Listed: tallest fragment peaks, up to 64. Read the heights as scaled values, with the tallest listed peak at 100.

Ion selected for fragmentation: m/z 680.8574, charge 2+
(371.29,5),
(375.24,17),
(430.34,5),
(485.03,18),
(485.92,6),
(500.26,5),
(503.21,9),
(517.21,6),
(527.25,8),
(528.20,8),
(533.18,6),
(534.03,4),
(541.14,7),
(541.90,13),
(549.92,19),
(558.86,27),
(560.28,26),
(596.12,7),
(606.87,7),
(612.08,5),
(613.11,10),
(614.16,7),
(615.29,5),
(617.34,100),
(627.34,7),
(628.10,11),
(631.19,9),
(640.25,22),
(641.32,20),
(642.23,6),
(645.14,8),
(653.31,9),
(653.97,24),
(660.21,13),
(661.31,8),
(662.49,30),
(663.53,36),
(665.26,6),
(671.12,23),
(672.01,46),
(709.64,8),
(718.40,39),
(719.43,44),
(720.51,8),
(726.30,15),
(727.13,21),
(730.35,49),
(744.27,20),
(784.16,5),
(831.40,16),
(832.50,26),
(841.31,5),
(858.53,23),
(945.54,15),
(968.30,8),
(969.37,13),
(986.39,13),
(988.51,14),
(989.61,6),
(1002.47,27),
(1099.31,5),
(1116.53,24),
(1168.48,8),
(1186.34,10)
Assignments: 375.24 (y3 +SIR), 560.28 (y5 +GQ), 617.34 (y6 +G), 730.35 (y7 +L), 858.53 (y8 +Q), 945.54 (y9 +S), 1002.47 (y10 +G), 1116.53 (y11 +N), 558.86 (y11++), 631.19 (b6), 744.27 (b7 +L), 986.39 (b10 +GGQ), 726.30 (b7-H2O), 969.37 (b10-NH3), 1168.48 (b12-H2O), 503.21 (b5 or y4), 672.01 (parent-H2O++)
Best hit: MLNGSQLGGQSIR - 0.99
PTMs: none
Monoisotopic mass: 1359.6929 Da
Bonds covered: 8 of 12
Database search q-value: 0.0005
Observed mass: 1359.700 Da
Residues whose order the peaks leave open: M1-L2, G9-Q10, S11-R13

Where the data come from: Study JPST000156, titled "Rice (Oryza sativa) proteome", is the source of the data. Species: Oryza sativa. Sample conditions: material: undifferentiated cultured cells; extract: tryptic digest; fraction: IEF fraction 5. Proteolytic enzyme: trypsin. The instrument was LTQ Orbitrap. The fragment scans are low resolution (about ±0.5 m/z).